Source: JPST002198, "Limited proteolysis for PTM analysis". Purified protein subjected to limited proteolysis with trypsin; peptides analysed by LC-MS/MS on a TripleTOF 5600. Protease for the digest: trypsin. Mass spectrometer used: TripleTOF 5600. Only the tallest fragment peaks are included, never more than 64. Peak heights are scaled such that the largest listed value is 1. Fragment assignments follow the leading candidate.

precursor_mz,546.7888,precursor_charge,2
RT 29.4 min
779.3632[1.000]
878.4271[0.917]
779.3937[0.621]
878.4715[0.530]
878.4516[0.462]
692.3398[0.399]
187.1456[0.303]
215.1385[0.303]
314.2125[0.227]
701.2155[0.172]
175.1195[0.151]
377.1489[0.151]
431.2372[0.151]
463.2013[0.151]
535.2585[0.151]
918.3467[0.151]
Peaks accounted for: 175.1195 is y1 | 187.1456 is a2 | 215.1385 is b2 | 314.2125 is b3 | 377.1489 is SSAM internal | 692.3398 is y6 | 779.3632 is y7 | 878.4516 is y8
Proposed peptide: TLVSSAMIDR
Match probability: 0.90
Not ruled out: nothing close
Chemical formula: C45H81N13O16S | Theoretical neutral mass: 1091.5645 Da | Error: -1.3 ppm | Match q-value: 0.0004 | Precursor neutral mass: 1091.563 Da | Order not fixed by the main ion series: T1-L2, S5-D9